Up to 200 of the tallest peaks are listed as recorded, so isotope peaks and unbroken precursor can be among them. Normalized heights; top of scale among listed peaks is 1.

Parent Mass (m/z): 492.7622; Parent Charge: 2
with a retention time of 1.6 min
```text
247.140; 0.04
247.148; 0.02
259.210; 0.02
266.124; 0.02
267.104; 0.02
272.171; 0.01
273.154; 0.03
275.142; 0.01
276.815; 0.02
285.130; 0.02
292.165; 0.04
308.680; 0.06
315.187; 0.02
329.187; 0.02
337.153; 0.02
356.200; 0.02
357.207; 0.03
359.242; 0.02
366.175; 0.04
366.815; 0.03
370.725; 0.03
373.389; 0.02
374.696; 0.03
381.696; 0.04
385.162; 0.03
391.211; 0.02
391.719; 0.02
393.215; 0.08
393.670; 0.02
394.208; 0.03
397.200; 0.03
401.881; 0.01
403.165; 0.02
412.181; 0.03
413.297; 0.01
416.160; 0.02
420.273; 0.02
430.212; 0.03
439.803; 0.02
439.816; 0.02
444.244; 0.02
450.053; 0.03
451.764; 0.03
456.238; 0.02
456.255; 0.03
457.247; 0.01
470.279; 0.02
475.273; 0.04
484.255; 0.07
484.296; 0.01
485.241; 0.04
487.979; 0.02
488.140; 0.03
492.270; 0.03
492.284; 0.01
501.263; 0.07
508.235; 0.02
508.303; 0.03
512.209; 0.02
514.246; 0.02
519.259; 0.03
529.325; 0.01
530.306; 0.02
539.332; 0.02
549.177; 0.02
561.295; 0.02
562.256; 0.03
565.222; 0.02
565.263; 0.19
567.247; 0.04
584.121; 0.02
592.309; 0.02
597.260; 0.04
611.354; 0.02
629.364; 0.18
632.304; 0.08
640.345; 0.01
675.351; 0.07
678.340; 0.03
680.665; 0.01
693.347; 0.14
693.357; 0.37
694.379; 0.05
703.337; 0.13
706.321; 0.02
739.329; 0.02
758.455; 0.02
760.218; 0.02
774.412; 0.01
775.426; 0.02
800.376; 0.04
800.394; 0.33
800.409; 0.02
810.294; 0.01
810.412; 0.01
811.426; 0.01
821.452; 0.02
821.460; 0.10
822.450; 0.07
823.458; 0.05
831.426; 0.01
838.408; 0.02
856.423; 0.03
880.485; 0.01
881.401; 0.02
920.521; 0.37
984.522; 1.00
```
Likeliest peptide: YKKGDM(+15.99)VK
Chance of being right: 99%
Modifications: oxidation on M6
Error: -1.2 ppm
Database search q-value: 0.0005
Protein: 30S ribosomal protein S1 (CCNA_03702, A0A0H3CCW5)
Taxon: Caulobacter vibrioides
Measured neutral mass: 983.510 Da
Order not shown by the fragments: G4-D5, M6-V7
Marked peaks: 393.215: y3 | 565.263: y5 | 693.357: y6 | 821.452: y7 | 292.165: b2 | 592.309: b5 | 838.408: b7 | 444.244: y4-CH4SO | 501.263: y5-CH4SO | 629.364: y6-CH4SO | 675.351: y6-H2O | 275.142: b2-NH3 | 774.412: b7-CH4SO | 810.412: a7 | 984.522: precursor

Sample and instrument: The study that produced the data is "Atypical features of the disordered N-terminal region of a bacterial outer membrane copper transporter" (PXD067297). The analysed material came from Caulobacter vibrioides NA1000. Conditions of this sample: strain: NA1000; medium: PYE. Digestion of the proteins employed trypsin. The instrument used was timsTOF Pro.